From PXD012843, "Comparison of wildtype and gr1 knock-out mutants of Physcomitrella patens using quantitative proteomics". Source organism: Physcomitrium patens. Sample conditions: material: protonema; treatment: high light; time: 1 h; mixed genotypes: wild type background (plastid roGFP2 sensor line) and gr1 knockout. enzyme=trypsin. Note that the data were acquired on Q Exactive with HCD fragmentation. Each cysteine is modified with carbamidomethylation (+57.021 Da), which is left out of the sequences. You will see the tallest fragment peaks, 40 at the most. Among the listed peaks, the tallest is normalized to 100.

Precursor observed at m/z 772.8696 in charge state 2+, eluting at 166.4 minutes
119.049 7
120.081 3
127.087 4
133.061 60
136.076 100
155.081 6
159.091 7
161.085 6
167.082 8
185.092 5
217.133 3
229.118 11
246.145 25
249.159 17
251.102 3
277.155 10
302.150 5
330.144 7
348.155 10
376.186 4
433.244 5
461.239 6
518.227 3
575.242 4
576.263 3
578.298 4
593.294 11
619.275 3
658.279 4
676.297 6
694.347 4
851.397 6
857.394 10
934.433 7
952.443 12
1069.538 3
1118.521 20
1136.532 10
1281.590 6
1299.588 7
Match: YLGPFSGETPSYLN (0.99)
Modified residues: none | Calculated mass: 1543.7195 Da | Bond coverage: 7 of 13 | Neutral mass: 1543.725 Da
Fragment ions:
119.049 7 unassigned
120.081 3 imm(F)
127.087 4 GP-CO internal
133.061 60 y(1)
136.076 100 imm(Y)
155.081 6 GP internal
159.091 7 unassigned
161.085 6 unassigned
167.082 8 PS-H2O internal
185.092 5 PS internal
217.133 3 unassigned
229.118 11 y(2)-NH3
246.145 25 y(2)
249.159 17 a(2)
251.102 3 SY internal
277.155 10 b(2)
302.150 5 GPF internal
330.144 7 PSY-H2O internal
348.155 10 PSY internal
376.186 4 unassigned
433.244 5 unassigned
461.239 6 PSYL internal
518.227 3 PFSGE internal
575.242 4 unassigned
576.263 3 y(5)-NH3
578.298 4 b(5)
593.294 11 y(5)
619.275 3 PFSGET internal
658.279 4 unassigned
676.297 6 unassigned
694.347 4 y(6)
851.397 6 b(8)
857.394 10 unassigned
934.433 7 b(9)-H2O
952.443 12 b(9)
1069.538 3 unassigned
1118.521 20 b(11)-H2O
1136.532 10 b(11)
1281.590 6 b(12)-H2O
1299.588 7 b(12)